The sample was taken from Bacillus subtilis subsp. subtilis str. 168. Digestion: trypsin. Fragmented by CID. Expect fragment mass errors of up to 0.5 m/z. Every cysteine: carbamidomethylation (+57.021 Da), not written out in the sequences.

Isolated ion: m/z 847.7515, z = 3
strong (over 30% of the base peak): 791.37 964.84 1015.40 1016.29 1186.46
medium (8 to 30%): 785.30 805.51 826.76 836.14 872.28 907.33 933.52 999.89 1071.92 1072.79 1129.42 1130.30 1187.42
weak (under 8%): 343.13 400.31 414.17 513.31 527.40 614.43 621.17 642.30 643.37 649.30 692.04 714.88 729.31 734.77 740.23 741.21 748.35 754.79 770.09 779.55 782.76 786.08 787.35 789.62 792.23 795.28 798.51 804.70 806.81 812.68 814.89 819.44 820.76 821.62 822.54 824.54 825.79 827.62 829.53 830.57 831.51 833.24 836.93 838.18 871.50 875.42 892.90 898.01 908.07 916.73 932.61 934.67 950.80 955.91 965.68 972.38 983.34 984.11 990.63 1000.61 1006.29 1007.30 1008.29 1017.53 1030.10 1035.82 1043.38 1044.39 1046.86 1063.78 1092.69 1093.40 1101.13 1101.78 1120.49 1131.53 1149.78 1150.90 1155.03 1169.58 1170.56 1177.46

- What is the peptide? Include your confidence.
  AVNDLTDANM(+15.99)LAHLLQYDSVHGK (almost certain, 99%)

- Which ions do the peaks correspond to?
  527.40: y5, 642.30: y6 +D, 933.52: y8 +QY, 907.33: y16++, 964.84: y17++ +D, 1015.40: y18++ +T, 1071.92: y19++ +L, 1129.42: y20++ +D, 1186.46: y21++ +N, 791.37: y21+++, 400.31: b4, 513.31: b5 +L, 729.31: b7 +TD, 785.30: y21-H2O+++, 934.67: y8 13C

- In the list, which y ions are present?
  y5, y6, y8, y16, y17, y18, y19, y20 and y21.